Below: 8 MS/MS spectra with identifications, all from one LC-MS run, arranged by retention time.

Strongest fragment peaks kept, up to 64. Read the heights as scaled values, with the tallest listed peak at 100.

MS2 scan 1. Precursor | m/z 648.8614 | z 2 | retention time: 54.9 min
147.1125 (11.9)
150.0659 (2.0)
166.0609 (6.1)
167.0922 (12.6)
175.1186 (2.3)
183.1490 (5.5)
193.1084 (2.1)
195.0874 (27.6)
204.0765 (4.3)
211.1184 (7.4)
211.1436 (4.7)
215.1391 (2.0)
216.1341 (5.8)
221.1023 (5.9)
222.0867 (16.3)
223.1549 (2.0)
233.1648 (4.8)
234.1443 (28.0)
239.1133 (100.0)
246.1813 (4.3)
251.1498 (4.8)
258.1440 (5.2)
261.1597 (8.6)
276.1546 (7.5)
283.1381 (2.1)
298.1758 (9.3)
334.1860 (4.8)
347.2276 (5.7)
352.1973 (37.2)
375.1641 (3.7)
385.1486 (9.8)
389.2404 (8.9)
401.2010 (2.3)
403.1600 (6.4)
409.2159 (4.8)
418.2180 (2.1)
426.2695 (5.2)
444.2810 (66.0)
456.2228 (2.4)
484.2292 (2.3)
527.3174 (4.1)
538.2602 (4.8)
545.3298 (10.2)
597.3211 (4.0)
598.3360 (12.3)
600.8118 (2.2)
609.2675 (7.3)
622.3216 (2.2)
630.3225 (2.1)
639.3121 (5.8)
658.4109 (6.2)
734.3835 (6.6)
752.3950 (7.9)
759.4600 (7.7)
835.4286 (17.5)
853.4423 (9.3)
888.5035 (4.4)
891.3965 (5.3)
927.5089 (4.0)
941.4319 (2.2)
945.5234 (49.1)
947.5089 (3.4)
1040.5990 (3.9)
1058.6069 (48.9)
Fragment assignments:
mz,ion
147.1125,y1
183.1490,int PL-CO
211.1184,a2
211.1436,int PL
215.1391,int TL
216.1341,y2-H2O
221.1023,b2-H2O
223.1549,int HL-CO
234.1443,y2
239.1133,b2
251.1498,int HL
298.1758,int PLS
334.1860,b3-H2O
347.2276,y3
352.1973,b3
401.2010,int LGET
409.2159,b4
418.2180,b8-H2O^2
426.2695,y4-H2O
444.2810,y4
527.3174,y5-H2O
538.2602,b5
545.3298,y5
598.3360,y11^2
639.3121,b6
658.4109,y6
734.3835,b7-H2O
752.3950,b7
759.4600,y7
835.4286,b8-H2O
853.4423,b8
888.5035,y8
927.5089,y9-H2O
945.5234,y9
1040.5990,y10-H2O
1058.6069,y10
Candidates, best first:
* THLGETLTPLSK [99%]
Modifications: none
Calculated monoisotopic mass: 1295.7085 Da

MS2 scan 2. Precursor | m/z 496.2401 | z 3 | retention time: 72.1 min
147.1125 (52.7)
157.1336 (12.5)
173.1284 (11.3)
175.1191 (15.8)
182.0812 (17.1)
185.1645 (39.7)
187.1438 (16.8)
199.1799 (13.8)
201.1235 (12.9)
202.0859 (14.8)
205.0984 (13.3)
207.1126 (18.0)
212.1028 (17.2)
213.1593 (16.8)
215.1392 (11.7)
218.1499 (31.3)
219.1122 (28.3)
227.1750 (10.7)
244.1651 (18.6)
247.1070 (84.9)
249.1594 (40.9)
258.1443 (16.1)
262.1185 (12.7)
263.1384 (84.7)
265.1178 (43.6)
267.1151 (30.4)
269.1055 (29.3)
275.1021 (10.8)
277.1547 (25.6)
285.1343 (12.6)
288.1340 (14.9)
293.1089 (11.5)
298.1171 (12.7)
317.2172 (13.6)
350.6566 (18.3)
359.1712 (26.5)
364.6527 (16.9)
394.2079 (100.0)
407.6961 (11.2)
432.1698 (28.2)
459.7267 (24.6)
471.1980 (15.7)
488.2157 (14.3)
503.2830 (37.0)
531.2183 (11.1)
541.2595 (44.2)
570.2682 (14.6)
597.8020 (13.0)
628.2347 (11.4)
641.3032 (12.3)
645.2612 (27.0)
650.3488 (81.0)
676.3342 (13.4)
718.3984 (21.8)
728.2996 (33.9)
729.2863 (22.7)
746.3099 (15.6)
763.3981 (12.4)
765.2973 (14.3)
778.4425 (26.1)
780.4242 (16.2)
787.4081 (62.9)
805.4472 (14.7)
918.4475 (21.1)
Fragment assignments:
mz,ion
147.1125,y1
201.1235,y2-NH3
218.1499,y2
265.1178,a2
275.1021,b2-H2O
293.1089,b2
317.2172,y3
394.2079,y7^2
432.1698,int YMH
459.7267,y8^2
471.1980,int HFGE
503.2830,y5
541.2595,y9^2
597.8020,y10^2
650.3488,y6
787.4081,y7
918.4475,y8
Candidates, best first:
* EYIYMHFGEVAK [99%]
Modifications: none
Calculated monoisotopic mass: 1485.6962 Da

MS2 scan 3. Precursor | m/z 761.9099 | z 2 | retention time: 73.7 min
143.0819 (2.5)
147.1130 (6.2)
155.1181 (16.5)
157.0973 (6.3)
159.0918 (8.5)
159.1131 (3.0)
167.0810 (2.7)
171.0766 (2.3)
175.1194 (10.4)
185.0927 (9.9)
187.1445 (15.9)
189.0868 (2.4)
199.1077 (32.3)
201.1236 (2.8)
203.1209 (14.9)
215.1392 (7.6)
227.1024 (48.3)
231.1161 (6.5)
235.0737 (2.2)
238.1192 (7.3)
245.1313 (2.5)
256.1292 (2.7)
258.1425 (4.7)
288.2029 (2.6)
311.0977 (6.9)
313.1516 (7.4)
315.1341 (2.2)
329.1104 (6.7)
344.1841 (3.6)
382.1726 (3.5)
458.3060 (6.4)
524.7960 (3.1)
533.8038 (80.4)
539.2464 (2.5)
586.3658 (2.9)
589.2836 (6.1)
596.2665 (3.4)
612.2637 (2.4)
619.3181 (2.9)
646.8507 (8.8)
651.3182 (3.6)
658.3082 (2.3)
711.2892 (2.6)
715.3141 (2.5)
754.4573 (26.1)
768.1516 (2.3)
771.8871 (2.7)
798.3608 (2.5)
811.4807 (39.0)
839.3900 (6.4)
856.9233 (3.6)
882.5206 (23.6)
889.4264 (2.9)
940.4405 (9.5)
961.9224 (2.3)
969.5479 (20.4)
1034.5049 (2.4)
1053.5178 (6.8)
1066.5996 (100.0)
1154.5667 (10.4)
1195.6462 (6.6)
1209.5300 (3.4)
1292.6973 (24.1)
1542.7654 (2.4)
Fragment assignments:
mz,ion
157.0973,int PS-CO
167.0810,int PS-H2O
175.1194,y1
185.0927,int PS
199.1077,int PE-CO
203.1209,a2
227.1024,int PE
231.1161,b2
238.1192,int PSA-H2O
256.1292,int PSA
288.2029,y2
313.1516,int PSAG
458.3060,y4
524.7960,y11-H2O^2
533.8038,y11^2
539.2464,int PEPSAG
586.3658,y5
646.8507,y13^2
754.4573,y7
811.4807,y8
882.5206,y9
969.5479,y10
1066.5996,y11
1195.6462,y12
1292.6973,y13
Candidates, best first:
* VMPEPSAGPAQGLLR [99%]
Modifications: none
Calculated monoisotopic mass: 1521.7973 Da

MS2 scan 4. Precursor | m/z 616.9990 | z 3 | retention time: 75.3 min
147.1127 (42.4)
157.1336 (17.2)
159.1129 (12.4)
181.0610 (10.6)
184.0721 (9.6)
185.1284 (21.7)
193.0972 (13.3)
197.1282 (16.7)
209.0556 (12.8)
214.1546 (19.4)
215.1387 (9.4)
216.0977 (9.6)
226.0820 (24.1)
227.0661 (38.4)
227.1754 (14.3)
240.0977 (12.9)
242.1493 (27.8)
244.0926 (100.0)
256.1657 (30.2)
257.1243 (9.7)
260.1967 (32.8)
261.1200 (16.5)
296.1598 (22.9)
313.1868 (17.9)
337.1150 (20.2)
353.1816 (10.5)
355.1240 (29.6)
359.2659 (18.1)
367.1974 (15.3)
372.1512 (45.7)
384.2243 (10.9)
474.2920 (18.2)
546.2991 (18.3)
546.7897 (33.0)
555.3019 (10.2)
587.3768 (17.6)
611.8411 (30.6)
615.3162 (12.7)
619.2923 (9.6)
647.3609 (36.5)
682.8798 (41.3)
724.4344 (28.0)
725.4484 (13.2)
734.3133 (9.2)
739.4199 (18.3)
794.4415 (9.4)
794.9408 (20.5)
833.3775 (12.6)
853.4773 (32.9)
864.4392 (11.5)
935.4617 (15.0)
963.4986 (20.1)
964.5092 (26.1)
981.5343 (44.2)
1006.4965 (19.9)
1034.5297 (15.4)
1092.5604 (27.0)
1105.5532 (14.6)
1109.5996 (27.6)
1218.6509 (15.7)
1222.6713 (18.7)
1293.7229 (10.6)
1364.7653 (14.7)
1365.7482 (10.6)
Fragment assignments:
mz,ion
147.1127,y1
157.1336,int LA-CO
185.1284,int LA
214.1546,int QL-CO
216.0977,a2
226.0820,b2-H2O
227.0661,b2-NH3
242.1493,int QL
244.0926,b2
256.1657,int LAA
257.1243,int QQ
260.1967,y2
313.1868,int QLA
355.1240,b3-NH3
359.2659,y3
372.1512,b3
384.2243,int QLAA
474.2920,y4
546.2991,y9-H2O^2
546.7897,y9-NH3^2
555.3019,y9^2
587.3768,y5
611.8411,y10^2
647.3609,y11^2
682.8798,y12^2
724.4344,y6
739.4199,y13^2
794.4415,y14-H2O^2
794.9408,y14-NH3^2
853.4773,y7
964.5092,y8-NH3
981.5343,y8
1092.5604,y9-NH3
1109.5996,y9
1222.6713,y10
1293.7229,y11
1364.7653,y12
Candidates, best first:
* DQQLAALQQEHLDVIK [99%]
Modifications: none
Calculated monoisotopic mass: 1847.9741 Da

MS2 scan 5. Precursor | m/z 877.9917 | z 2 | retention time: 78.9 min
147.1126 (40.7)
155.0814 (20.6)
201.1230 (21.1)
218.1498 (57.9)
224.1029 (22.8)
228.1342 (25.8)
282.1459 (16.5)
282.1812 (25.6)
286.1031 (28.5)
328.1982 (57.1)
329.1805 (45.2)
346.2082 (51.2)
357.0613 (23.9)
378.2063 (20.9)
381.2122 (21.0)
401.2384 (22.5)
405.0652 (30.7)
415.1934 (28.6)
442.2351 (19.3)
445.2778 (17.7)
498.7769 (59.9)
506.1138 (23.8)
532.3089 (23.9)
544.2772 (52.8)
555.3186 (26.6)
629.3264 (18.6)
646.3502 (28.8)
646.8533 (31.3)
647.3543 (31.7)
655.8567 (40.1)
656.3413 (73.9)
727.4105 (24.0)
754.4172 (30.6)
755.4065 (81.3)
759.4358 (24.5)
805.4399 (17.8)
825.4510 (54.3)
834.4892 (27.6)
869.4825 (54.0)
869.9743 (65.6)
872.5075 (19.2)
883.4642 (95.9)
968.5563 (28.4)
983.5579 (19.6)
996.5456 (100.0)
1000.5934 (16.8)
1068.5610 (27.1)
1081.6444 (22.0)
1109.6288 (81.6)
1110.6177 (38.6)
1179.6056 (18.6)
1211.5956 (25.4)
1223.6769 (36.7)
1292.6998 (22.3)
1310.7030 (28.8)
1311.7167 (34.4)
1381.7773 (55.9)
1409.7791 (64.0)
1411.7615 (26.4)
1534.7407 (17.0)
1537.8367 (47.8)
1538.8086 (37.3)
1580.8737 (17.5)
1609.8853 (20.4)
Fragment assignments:
mz,ion
147.1126,y1
201.1230,y2-NH3
218.1498,y2
228.1342,int VQ
328.1982,y3-H2O
329.1805,y3-NH3
346.2082,y3
415.1934,b3
442.2351,b7^2
445.2778,y4
498.7769,b8^2
532.3089,y5
555.3186,b9^2
629.3264,y6-NH3
646.3502,y6
646.8533,b11-H2O^2
647.3543,b11-H2O^2 M+1
655.8567,b11^2
656.3413,b5
727.4105,a6
755.4065,b6
759.4358,y7
869.4825,p-NH3^2
883.4642,b7
968.5563,a8
983.5579,y9-NH3
996.5456,b8
1081.6444,y10-H2O
1109.6288,b9
1223.6769,b10
1292.6998,b11-H2O
1310.7030,b11
1311.7167,b11 M+1
1381.7773,a12
1409.7791,b12
1537.8367,b13
1580.8737,y14-H2O
Candidates, best first:
* REEQIVQLLNSVQAK [99%]
Modifications: none
Calculated monoisotopic mass: 1753.9686 Da

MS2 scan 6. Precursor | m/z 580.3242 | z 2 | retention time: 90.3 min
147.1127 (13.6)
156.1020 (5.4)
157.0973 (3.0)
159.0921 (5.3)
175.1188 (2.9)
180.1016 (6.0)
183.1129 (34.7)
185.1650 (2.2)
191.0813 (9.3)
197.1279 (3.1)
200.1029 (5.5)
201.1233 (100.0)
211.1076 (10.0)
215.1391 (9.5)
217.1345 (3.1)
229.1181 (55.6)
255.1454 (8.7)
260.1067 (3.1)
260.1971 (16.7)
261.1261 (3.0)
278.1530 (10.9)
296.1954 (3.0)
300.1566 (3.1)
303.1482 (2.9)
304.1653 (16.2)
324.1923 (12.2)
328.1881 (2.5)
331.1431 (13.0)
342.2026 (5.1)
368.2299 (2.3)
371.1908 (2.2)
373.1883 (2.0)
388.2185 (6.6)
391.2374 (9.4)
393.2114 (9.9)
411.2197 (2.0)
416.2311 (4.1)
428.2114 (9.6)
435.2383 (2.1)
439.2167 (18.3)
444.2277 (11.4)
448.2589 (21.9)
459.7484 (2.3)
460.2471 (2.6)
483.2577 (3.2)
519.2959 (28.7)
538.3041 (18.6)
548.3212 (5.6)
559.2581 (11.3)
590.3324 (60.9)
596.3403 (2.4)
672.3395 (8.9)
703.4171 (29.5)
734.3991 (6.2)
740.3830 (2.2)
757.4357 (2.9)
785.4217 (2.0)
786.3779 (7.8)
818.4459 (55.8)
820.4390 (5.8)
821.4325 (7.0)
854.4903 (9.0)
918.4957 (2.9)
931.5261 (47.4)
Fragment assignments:
mz,ion
147.1127,y1
200.1029,int AAG
201.1233,a2
211.1076,b2-H2O
229.1181,b2
260.1067,int AGM
260.1971,y2
300.1566,int DIA
324.1923,b3-H2O
328.1881,int VLD
331.1431,int AAGM
342.2026,b3
371.1908,int DIAA
373.1883,int AGMI
391.2374,y3
439.2167,b4-H2O
448.2589,y4
519.2959,y5
590.3324,y6
703.4171,y7
818.4459,y8
931.5261,y9
Candidates, best first:
* EVLDIAAGMIK [99%]
Modifications: none
Calculated monoisotopic mass: 1158.6318 Da

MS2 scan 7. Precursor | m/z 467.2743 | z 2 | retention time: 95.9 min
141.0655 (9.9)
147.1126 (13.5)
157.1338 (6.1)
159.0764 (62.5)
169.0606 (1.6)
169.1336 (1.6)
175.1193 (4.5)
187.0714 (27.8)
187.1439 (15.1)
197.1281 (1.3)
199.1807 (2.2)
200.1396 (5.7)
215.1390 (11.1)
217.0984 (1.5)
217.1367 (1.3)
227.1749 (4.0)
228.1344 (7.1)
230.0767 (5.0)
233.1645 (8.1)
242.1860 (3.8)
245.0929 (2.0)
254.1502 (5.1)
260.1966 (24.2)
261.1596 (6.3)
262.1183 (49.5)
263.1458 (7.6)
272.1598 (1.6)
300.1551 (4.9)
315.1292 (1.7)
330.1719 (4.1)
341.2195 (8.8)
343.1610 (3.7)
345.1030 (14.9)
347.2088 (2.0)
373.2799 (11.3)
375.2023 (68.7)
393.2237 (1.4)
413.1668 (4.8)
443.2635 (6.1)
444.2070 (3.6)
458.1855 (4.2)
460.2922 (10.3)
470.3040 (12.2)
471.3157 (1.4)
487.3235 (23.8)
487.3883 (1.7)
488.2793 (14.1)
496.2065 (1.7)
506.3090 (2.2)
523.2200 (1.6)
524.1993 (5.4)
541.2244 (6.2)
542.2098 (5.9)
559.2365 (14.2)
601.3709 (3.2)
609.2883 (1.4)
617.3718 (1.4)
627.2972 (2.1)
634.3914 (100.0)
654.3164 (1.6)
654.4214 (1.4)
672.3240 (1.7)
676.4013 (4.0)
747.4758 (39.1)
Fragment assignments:
mz,ion
147.1126,y1
159.0764,a2
169.0606,b2-H2O
187.0714,b2
199.1807,int LL-CO
200.1396,int NL-CO
227.1749,int LL
228.1344,int NL
233.1645,int IF-CO
242.1860,y2-H2O
260.1966,y2
261.1596,int IF
262.1183,int FN
272.1598,a3
300.1551,b3
341.2195,int NLL
373.2799,y3
375.2023,int IFN
487.3235,y4
634.3914,y5
747.4758,y6
Candidates, best first:
* DAIFNLLK [99%]
Modifications: none
Calculated monoisotopic mass: 932.5331 Da

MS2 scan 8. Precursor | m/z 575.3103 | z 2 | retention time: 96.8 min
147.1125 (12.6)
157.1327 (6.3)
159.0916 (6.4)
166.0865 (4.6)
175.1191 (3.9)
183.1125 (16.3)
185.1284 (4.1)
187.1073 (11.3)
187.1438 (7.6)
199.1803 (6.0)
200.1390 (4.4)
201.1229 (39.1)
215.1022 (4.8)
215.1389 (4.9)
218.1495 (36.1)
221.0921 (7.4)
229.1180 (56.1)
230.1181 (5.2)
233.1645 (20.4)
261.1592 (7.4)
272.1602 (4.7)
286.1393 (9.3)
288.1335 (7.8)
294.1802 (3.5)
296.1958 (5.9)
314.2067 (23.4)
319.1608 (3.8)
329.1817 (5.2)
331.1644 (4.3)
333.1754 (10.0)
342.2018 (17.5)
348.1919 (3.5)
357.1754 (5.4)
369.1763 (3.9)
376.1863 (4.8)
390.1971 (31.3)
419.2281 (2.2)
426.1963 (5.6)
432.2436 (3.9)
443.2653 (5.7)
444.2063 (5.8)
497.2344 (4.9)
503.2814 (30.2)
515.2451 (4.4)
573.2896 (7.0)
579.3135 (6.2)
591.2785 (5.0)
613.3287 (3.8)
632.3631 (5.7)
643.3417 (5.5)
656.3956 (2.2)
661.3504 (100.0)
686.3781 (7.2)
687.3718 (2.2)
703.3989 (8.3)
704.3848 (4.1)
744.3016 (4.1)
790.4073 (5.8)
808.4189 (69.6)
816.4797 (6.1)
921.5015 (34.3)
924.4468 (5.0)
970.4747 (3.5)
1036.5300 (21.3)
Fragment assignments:
mz,ion
147.1125,y1
157.1327,int AL-CO
185.1284,int AL
200.1390,y2-H2O
201.1229,a2
218.1495,y2
229.1180,b2
233.1645,int LF-CO
261.1592,int LF
272.1602,int SAL
286.1393,int LGD
314.2067,a3
329.1817,int SALG
333.1754,y3
342.2018,b3
348.1919,int LFS
357.1754,int ALGD
376.1863,int DLF
390.1971,y4
419.2281,int LFSA
503.2814,y5
643.3417,y7-H2O
661.3504,y7
790.4073,y8-H2O
808.4189,y8
921.5015,y9
1036.5300,y10
Candidates, best first:
* LDLFSALGDAK [99%]
Modifications: none
Calculated monoisotopic mass: 1148.6077 Da

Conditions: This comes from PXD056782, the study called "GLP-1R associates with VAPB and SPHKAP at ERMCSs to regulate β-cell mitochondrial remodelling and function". The biological source of the sample is Rattus norvegicus. The study asks how the activated GLP-1 receptor in pancreatic beta cells links to mitochondrial remodelling. Anti-FLAG co-immunoprecipitates from rat INS-1 832/3 cells stably expressing SNAP/FLAG-tagged human GLP-1R were analysed by label-free LC-MS/MS to define receptor interactors under vehicle versus brief agonist stimulation. Recorded for this sample: material: beta cell line (insulinoma cells); extract: anti-FLAG co-immunoprecipitate, on-bead tryptic digest. The proteins had been digested by trypsin. How were the spectra acquired? On Q Exactive, using HCD.